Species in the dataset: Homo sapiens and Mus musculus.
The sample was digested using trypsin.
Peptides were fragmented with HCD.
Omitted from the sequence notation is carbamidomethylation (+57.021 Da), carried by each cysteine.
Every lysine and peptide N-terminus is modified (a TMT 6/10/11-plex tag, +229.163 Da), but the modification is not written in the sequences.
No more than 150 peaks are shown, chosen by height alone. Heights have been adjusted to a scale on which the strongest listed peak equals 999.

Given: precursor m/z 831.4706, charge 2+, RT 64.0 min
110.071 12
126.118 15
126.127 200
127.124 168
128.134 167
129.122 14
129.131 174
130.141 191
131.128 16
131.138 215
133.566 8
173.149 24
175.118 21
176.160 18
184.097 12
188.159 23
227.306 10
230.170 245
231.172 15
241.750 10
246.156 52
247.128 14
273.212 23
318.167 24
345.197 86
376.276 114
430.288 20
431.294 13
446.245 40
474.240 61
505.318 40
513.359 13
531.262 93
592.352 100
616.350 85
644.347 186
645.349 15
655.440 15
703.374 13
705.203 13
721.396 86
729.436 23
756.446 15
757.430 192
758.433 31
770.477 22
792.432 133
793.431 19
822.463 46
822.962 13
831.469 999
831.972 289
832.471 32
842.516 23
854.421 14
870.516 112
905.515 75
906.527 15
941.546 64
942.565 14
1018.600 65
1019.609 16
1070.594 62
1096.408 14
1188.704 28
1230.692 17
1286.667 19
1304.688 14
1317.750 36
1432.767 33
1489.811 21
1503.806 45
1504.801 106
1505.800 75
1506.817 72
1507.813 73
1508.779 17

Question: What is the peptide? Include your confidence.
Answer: DEGLLLAESEK (confidence 99%)

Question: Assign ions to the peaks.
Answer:
126.12 reporter ion
126.13 reporter ion
127.12 reporter ion
128.13 reporter ion
129.13 reporter ion
130.14 reporter ion
131.14 reporter ion
230.17 tag ion
231.17 tag ion+i
345.20 b1
376.28 y1
446.25 a2
474.24 b2
505.32 y2
531.26 b3
592.35 y3
616.35 a4
644.35 b4
645.35 b4+i
721.40 y4
729.44 a5
757.43 b5
758.43 b5+i
792.43 y5
793.43 y5+i
822.46 p-H2O²⁺
822.96 p-H2O²⁺+i
831.47 p²⁺
831.97 p²⁺+i
832.47 p²⁺+2i
842.52 a6
870.52 b6
905.52 y6
941.55 b7
1018.60 y7
1019.61 y7+i
1070.59 b8
1188.70 y9
1286.67 b10
1317.75 y10

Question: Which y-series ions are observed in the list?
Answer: y1, y2, y3, y4, y5, y6, y7, y9 and y10.

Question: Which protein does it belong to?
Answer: Rootletin (CROCC, Q5TZA2, Homo sapiens), residues 1050 to 1060 (shared; other genes: 1).

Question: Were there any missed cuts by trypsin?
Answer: The peptide contains none.

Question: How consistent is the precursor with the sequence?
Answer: Expected m/z 831.4717; deviation -1.4 ppm.